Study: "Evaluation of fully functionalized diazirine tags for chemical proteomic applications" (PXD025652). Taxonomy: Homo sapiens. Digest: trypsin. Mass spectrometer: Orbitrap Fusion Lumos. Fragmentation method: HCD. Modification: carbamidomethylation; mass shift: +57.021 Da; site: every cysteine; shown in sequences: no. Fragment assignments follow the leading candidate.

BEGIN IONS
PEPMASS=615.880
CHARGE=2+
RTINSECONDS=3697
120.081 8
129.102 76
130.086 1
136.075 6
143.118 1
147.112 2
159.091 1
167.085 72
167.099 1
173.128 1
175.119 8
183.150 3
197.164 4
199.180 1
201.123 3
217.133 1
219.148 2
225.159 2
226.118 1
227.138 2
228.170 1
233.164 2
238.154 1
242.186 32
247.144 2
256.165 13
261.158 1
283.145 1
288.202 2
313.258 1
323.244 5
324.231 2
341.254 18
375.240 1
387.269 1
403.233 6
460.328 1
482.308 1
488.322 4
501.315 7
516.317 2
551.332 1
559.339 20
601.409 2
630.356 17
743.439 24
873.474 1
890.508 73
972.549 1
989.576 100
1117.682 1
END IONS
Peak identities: 175.12 is y1 +R | 288.20 is y2 +I | 387.27 is y3 +V | 501.32 is y4 +N | 630.36 is y5 +E | 743.44 is y6 +L | 890.51 is y7 +F | 989.58 is y8 +V | 559.34 is y9²⁺ +K | 242.19 is b2 +LK | 341.25 is b3 +V | 488.32 is b4 +F | 601.41 is b5 +L | 873.47 is y7-NH3 | 972.55 is y8-NH3 | 225.16 is b2-NH3 | 323.24 is b3-H2O | 324.23 is b3-NH3 | 313.26 is a3 | 460.33 is a4 | 219.15 is internal-VF-CO | 228.17 is internal-KV | 233.16 is internal-FL-CO | 247.14 is internal-VF | 261.16 is internal-FL | 375.24 is internal-KVF | 120.08 is F immonium
ID: LKVFLENVIR - confident, 99%
Mods: none
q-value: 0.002
Protein: Histone H4 (H4C1, P62805)
Residues: 59-68
Species: Homo sapiens
Neutral mass: 1229.745 Da
Peptide ends: one end was not made by the enzyme
Order not fixed by the main ion series: none